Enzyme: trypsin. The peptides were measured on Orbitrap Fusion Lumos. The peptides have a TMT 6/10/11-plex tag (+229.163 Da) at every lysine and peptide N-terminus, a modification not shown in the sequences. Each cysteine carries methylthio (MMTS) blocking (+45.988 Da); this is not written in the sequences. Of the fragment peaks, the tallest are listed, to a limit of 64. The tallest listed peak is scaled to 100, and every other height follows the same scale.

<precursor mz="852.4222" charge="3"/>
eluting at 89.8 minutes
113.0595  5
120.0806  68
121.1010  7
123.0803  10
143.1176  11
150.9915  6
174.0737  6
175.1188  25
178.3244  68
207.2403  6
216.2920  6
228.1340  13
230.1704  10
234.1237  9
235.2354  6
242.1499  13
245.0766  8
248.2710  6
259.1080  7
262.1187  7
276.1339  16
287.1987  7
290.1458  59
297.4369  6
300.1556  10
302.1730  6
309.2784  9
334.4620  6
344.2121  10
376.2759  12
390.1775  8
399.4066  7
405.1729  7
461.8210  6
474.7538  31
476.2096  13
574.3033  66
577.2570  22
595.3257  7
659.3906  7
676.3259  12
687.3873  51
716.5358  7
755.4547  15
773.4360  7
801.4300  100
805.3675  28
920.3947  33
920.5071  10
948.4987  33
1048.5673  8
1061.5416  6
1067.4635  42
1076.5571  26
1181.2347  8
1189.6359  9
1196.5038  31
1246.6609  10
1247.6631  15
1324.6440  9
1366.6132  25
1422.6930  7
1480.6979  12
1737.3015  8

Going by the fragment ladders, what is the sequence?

A precursor at m/z 852.4222 with charge 3+ means a neutral mass of 2554.245 Da.

y ions: C-terminus first, starting mass water plus a proton (19.018):
y1 175.1188: +156.1010 = R
y2 290.1458: +115.0270 = D
y3 405.1729: +115.0271 = D
y4 476.2096: +71.0367 = A
y5 577.2570: +101.0474 = T
y6 676.3259: +99.0689 = V
y7 805.3675: +129.0416 = E
y8 920.3947: +115.0272 = D
y9 1067.4635: +147.0688 = F
y10 1196.5038: +129.0403 = E
y12 1366.6132: +170.1094 = a gap (could be A + V, or G + L/I, in either order)
Beyond the last y ion, up to the whole peptide (MH+): 1188.64 = a gap, not read here

From a start of one proton (1.007), the b ions read from the N-terminal end:
b1 344.2121: +343.2048 = N with the terminal +229.16
b3 574.3033: +230.0912 = a gap (could be E + T, or M + V, in either order)
b4 687.3873: +113.0840 = L/I
b5 801.4300: +114.0427 = N
b6 948.4987: +147.0687 = F
b7 1076.5571: +128.0584 = Q
b8 1189.6359: +113.0788 = L/I
b9 1246.6609: +57.0250 = G

From b 1246.6609, y 1196.5038 and the neutral mass: 113.09 = L/I

Partial sequence: N<gap 230.0912>LNFQLGLEFDEVTADDR. L is written for L/I.

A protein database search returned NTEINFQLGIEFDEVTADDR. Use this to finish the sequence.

TE accounts for the 230.0912 gap (calc. 230.090).
The peptide's calculated mass is 2554.239 Da.

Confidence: 0.99
Peaks accounted for:
ion	m/z
Imm-F	120.0806
y1	175.1188
internal IN	228.1340
cleaved tag	230.1704
internal NF-CO	234.1237
internal QL	242.1499
internal DE	245.0766
internal NF	262.1187
internal FQ	276.1339
y2	290.1458
internal GIE	300.1556
b1	344.2121
internal NFQ	390.1775
y3	405.1729
y4	476.2096
b3	574.3033
y5	577.2570
a4	659.3906
y6	676.3259
b4	687.3873
a5	773.4360
b5	801.4300
y7	805.3675
y8	920.3947
a6	920.5071
b6	948.4987
a7	1048.5673
y9	1067.4635
b7	1076.5571
b8	1189.6359
y10	1196.5038
b9	1246.6609
b9 isotope	1247.6631
y12	1366.6132